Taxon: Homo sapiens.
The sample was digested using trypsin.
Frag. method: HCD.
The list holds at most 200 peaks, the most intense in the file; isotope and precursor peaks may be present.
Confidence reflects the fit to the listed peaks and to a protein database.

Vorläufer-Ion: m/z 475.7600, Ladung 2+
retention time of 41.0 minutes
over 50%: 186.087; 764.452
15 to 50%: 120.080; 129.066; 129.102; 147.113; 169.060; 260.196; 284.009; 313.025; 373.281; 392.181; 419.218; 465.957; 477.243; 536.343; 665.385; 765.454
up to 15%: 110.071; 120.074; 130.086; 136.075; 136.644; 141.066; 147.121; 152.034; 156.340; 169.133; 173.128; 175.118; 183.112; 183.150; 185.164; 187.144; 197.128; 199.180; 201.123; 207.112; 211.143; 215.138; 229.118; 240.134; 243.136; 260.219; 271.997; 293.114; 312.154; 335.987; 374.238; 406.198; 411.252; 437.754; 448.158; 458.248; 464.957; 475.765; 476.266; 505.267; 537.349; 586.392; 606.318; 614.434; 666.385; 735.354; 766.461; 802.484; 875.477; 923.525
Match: GQVEYLLK selected as M+1 (confidence 90%)
PTMs: none
Chemical formula: C44H72N10O13
Intensity explained: 57%
Bonds covered: 6 of 7
Species: Homo sapiens
Neutral mass: 949.505 Da (M+1 peak)
Order not fixed by the main ion series: G1-Q2
Annotation:
129.102	y1-H2O
130.086	y1-NH3
136.075	imm. Y
147.113	y1
169.060	b2-NH3
186.087	b2
201.123	internal-VE-CO
229.118	internal-VE
260.196	y2
293.114	internal-EY
373.281	y3
392.181	internal-VEY
406.198	internal-EYL
437.754	y7-H2O^2
505.267	internal-VEYL
536.343	y4
537.349	y4 M+1
665.385	y5
666.385	y5 M+1
764.452	y6
765.454	y6 M+1
766.461	y6 M+2
875.477	y7-NH3